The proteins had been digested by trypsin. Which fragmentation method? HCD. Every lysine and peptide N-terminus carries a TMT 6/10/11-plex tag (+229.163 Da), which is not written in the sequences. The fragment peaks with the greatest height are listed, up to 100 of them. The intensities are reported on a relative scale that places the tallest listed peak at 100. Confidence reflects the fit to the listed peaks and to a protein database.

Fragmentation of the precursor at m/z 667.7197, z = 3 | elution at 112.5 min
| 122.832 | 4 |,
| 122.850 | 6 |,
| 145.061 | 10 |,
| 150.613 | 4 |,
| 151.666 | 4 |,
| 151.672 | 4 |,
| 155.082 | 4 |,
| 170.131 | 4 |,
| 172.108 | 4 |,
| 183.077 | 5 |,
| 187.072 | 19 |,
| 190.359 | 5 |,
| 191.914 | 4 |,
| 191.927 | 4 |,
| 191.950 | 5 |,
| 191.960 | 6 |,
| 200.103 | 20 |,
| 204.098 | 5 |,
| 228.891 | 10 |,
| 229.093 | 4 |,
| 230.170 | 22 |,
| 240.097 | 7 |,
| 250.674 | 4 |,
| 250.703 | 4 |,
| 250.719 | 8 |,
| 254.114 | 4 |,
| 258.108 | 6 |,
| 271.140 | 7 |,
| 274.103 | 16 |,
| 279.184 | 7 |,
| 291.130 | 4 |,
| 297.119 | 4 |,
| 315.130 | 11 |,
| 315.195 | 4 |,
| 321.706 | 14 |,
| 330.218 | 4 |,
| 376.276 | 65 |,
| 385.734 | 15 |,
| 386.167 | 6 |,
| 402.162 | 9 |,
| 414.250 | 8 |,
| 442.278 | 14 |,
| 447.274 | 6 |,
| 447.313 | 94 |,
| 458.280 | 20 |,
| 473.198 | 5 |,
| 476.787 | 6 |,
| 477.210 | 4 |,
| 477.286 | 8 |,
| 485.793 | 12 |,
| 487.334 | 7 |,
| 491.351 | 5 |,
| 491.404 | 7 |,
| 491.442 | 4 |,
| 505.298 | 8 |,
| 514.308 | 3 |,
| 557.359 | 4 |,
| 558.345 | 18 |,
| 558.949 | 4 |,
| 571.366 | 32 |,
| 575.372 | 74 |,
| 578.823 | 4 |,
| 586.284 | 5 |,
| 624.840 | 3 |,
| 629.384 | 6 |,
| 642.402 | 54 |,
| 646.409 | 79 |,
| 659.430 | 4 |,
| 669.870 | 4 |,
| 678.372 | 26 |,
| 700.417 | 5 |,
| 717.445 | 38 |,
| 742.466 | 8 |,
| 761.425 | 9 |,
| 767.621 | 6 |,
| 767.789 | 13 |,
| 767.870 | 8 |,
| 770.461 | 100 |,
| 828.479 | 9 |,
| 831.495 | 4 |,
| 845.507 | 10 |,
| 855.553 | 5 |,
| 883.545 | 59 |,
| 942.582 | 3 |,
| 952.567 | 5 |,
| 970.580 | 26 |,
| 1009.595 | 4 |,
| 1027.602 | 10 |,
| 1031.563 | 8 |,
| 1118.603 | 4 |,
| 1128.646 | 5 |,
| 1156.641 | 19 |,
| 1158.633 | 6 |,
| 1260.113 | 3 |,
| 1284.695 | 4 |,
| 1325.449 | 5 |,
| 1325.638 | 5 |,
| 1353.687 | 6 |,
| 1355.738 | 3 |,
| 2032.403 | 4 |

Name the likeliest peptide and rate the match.
LDIAQLSGEQAAQAK
ID confidence: 0.99

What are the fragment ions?
145.061	internal SG
172.108	internal AQ-CO
187.072	internal GE
200.103	internal AQ
230.170	intact tag
240.097	internal EQ-H2O
258.108	internal EQ
271.140	internal QAA
274.103	internal SGE
297.119	internal GEQ-H2O
315.130	internal GEQ
315.195	y4-NH3++
376.276	y1
386.167	internal GEQA
402.162	internal SGEQ
447.313	y2
458.280	b2
557.359	y3-H2O
558.345	y3-NH3
571.366	b3
575.372	y3
629.384	y4-NH3
642.402	b4
646.409	y4
700.417	y5-NH3
717.445	y5
742.466	a5
770.461	b5
828.479	y6-NH3
845.507	y6
855.553	a6
883.545	b6
942.582	a7
952.567	b7-H2O
970.580	b7
1009.595	b8-H2O
1027.602	b8
1031.563	y8
1118.603	y9
1128.646	a9
1156.641	b9
1284.695	b10
1355.738	b11

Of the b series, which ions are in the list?
b2, b3, b4, b5, b6, b7, b8, b9, b10 and b11.

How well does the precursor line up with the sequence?
Error in ppm: +3.2 (calculated m/z 667.7175).

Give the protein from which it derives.
Peptide ABC transporter substrate-binding protein (BWR10_09865, A0A853J5K3), residues 260 to 274; it is shared, with other genes numbering 1.

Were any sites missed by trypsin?
Missed sites: 0.